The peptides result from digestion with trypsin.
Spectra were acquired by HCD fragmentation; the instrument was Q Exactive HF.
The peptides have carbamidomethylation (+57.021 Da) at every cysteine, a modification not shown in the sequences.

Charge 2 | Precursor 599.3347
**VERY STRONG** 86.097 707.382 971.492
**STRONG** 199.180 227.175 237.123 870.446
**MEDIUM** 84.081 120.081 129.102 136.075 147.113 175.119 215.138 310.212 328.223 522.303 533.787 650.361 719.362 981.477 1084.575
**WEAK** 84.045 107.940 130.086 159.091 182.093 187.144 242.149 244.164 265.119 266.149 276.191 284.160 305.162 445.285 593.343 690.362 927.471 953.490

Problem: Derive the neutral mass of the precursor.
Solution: The expression (m/z − 1.00728) × 2 evaluates to 1196.655 Da.

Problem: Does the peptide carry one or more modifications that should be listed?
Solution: None.

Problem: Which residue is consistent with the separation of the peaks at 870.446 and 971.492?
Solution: Spacing 101.046 -> threonine (T), residue mass 101.048.

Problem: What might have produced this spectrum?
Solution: {"ILTYGGASLFR": "99%"}

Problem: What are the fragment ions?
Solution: imm(L/I) 86.10, imm(F) 120.08, imm(Y) 136.08, y1 175.12, int LT-CO 187.14, a2 199.18, int LT 215.14, b2 227.18, int TY-CO 237.12, int TY 265.12, y2-NH3 305.16, b3-H2O 310.21, b3 328.22, y4 522.30, y10-H2O²⁺ 533.79, y5 593.34, y6 650.36, y7-NH3 690.36, y7 707.38, y8 870.45, y9-H2O 953.49, y9 971.49, y10 1084.58

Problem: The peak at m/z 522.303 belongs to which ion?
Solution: m/z 522.303: y4, the last 4 residues (SLFR), charge 1+.

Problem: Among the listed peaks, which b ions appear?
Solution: b2 and b3.

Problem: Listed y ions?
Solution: y1, y4, y5, y6, y7, y8, y9 and y10.

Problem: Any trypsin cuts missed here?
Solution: None.